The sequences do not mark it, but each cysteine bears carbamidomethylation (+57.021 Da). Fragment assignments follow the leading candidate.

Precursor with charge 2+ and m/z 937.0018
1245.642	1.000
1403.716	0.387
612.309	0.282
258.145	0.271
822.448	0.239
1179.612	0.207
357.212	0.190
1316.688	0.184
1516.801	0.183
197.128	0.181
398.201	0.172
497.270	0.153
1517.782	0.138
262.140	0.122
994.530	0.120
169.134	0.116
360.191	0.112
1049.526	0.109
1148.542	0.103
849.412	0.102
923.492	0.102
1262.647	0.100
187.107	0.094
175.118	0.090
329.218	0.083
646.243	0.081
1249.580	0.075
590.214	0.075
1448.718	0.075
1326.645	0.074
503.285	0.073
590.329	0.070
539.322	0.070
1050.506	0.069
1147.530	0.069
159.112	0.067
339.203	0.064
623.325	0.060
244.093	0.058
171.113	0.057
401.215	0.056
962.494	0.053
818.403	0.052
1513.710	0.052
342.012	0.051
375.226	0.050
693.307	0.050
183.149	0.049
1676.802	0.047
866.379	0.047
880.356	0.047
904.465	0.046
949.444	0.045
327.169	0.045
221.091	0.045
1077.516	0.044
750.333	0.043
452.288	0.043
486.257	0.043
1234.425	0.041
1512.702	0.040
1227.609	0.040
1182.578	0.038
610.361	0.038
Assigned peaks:
a2 159.112
int(PV-CO) 169.134
int(VA) 171.113
y1 175.118
b2 187.107
int(PV) 197.128
b3 258.145
a4 329.218
b4-H2O 339.203
b4 357.212
b5-H2O 452.288
b6-H2O 539.322
y6 590.329
b7-H2O 610.361
y13++ 623.325
y9 849.412
y10 962.494
y11 1049.526
y13 1245.642
y14 1316.688
y15 1403.716
y16 1516.801
Top candidate: SVAVLSAPVSLGSDTGGSIR
Chance of being right: 0.99
Modified residues: none | Formula: C79H137N23O29 | Calculated mass: 1871.9953 Da | Precursor error: -3.3 ppm | Share of listed intensity explained: 50% | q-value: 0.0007 | Species: Aquifex aeolicus | Measured neutral mass: 1871.989 Da

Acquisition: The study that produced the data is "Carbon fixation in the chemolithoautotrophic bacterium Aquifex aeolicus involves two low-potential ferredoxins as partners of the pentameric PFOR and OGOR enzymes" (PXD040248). Taxon: Aquifex aeolicus. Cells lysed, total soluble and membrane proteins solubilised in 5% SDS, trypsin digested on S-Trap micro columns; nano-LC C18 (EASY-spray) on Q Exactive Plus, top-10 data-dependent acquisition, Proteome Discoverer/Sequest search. The sample: strain: VF5; material: cells; medium: SME mineral medium with thiosulfate under H2/CO2; time: late exponential phase; extract: total protein extract (5% SDS), S-Trap digestion. Enzymatic digestion was performed using trypsin. Fragmentation by HCD.